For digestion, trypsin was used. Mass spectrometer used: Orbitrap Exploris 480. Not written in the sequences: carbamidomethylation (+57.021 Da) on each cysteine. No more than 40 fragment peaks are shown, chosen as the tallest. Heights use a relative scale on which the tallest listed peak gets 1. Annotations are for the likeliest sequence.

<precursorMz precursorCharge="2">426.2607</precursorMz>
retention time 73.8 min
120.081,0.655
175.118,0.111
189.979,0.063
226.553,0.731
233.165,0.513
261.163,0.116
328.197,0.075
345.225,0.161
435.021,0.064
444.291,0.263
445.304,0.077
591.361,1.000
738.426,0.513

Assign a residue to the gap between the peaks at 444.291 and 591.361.
gap=147.070; residue=phenylalanine (F); residue mass=147.068

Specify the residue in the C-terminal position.
R, that is, arginine.

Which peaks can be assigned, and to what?
175.12 y1 +R; 345.23 y3 +GL; 444.29 y4 +V; 591.36 y5 +F; 738.43 y6 +F; 261.16 b2 +IF; 328.20 y3-NH3; 233.17 a2; 120.08 imm F

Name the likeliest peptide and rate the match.
IFFVGLR
Certainty: very high, 99%

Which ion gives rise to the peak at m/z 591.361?
The ion at m/z 591.361 is y5, corresponding to the last 5 residues (FVGLR), charge 1+.

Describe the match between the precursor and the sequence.
The calculated value is m/z 426.2605, and the resulting error is +0.4 ppm.

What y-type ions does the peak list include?
y1, y3, y4, y5 and y6.